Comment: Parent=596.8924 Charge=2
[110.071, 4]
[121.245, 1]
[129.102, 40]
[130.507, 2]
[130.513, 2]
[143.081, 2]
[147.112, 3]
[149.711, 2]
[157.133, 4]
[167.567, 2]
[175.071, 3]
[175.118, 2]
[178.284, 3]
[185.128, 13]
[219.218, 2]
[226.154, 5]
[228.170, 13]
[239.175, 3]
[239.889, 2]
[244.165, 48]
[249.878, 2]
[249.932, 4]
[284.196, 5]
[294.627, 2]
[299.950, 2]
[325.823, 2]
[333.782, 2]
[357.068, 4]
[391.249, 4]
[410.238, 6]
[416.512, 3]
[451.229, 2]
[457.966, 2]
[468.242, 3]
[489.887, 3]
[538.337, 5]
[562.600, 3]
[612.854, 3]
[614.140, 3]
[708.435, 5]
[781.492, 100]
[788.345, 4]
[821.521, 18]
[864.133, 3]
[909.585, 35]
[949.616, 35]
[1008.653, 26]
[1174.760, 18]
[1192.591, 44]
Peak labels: 129.102 = y1-H2O, 147.112 = y1, 157.133 = a2, 185.128 = b2, 226.154 = y2-H2O, 228.170 = internal-VK, 244.165 = y2, 284.196 = b3, 391.249 = y7²⁺, 410.238 = internal-PQAI, 538.337 = internal-PQAIK, 708.435 = b7, 781.492 = y7, 821.521 = b8, 909.585 = y8, 949.616 = b9, 1008.653 = y9
Peptide call: ALVKPQAIKPK
Match confidence: almost certain, 99%
Alternatives: n/a
Calculated monoisotopic mass: 1191.7703 Da
Mass error: -0.1 ppm
Cleavages seen: 7 of 10
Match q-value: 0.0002
Stretches of unproven order: A1-L2, P5-A7

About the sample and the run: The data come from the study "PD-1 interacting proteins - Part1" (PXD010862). Source organism: Mus musculus. Experimental condition: material: CD4+ effector T cells; extract: Strep-Tactin affinity purification of PD-1 complexes. The enzyme used for digestion was trypsin. MS/MS acquired on Orbitrap Fusion Lumos. Fragment m/z values are singly charged equivalents where a charge could be assigned, and as recorded otherwise.